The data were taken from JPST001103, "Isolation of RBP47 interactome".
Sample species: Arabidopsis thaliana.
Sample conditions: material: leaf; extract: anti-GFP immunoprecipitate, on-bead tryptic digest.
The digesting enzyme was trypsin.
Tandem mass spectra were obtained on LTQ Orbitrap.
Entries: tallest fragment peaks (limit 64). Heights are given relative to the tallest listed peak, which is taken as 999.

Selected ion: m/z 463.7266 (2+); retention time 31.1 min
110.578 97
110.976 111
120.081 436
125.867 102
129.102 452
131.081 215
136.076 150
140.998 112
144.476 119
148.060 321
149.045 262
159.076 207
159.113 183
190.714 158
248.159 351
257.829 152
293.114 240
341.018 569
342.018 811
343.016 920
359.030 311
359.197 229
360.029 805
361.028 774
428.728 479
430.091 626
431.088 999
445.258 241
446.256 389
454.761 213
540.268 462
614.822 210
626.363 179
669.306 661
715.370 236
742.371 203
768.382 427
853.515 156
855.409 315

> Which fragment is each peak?
y(2) (248.159); y(4) (540.268); y(5) (669.306); y(6) (768.382); y(7) (855.409); b(2) (159.076); y(1)-H2O (129.102); y(3)-H2O (359.197); a(2) (131.081); immonium Y (136.076)

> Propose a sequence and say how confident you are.
ASVEYETK
Confidence in the match: confident
Next best: none found